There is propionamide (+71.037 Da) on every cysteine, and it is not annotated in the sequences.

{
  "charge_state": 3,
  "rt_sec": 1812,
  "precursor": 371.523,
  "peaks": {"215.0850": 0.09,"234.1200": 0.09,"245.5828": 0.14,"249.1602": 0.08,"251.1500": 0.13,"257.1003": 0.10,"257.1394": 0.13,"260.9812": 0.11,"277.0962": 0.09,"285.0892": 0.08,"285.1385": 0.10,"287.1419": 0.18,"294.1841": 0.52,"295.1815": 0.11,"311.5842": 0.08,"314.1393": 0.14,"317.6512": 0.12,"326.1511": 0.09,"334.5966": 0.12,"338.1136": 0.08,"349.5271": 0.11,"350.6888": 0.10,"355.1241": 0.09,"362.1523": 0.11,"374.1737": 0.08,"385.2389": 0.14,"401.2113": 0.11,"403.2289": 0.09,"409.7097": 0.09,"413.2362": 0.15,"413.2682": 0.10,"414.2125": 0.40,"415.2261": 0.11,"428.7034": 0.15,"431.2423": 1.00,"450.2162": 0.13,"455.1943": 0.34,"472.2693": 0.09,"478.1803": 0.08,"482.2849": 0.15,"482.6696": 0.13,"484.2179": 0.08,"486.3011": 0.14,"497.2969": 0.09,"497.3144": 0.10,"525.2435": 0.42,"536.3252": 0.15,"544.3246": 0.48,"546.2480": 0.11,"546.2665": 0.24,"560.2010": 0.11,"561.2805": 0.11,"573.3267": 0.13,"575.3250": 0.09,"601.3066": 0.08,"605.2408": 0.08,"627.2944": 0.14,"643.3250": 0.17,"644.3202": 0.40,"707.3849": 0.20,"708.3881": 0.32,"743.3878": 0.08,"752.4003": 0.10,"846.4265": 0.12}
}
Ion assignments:
294.1841  y2
431.2423  y3
544.3246  y4
707.3849  y5
414.2125  y3-NH3
409.7097  y6-NH3 2+
561.2805  internal YIHF
Likeliest peptide: YNQYIHFK
Match confidence: 98%
Mods: none | Explained intensity: 27% | Protein: Microtubule-actin cross-linking factor 1, isoforms 1/2/3/4/5 (MACF1, Q9UPN3) | Stretches of unproven order: Y1-Q3, F7-K8

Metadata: The sample analysed here came from Homo sapiens. Sample conditions: material: cerebral cortex; clinical group: chronic traumatic encephalopathy; extract: sarkosyl-insoluble fraction. Proteolysis was carried out with trypsin. MS used: timsTOF Pro.